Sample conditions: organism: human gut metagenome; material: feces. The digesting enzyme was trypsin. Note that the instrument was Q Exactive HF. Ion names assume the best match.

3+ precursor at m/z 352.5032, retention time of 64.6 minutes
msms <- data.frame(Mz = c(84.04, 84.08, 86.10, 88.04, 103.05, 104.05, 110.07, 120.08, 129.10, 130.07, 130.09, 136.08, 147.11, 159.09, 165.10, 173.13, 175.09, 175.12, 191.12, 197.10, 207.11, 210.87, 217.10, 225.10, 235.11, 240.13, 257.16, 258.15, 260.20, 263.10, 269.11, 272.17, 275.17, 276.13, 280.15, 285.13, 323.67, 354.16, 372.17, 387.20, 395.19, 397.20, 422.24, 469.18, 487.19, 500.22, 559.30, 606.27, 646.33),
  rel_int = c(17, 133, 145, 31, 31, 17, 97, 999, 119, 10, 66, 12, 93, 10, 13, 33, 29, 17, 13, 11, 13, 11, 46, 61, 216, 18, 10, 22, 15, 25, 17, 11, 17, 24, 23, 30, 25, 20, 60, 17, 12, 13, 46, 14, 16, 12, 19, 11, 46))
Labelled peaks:
y1 +K	147.11
y2 +Q	275.17
y3 +F	422.24
y4 +H	559.30
y4^2+	280.15
y5 +S	646.33
y5^2+	323.67
y6^2+ +F	397.20
b2 +FD	263.10
y1-H2O	129.10
y1-NH3	130.09
y2-H2O	257.16
y2-NH3	258.15
a2	235.11
int. SH-CO	197.10
int. SH	225.10
int. FQ	276.13
int. HF	285.13
int. FSH-H2O	354.16
int. FSH	372.17
int. DFSH	487.19
int. SHFQ	500.22
imm Q-NH3	84.04
imm K-NH3	84.08
imm D	88.04
imm H	110.07
imm F	120.08
Proposed peptide: FDFSHFQK [99%]
Mods: none | Monoisotopic mass: 1054.4872 Da | Precursor mass error: +0.5 ppm | Share of listed intensity explained: 81%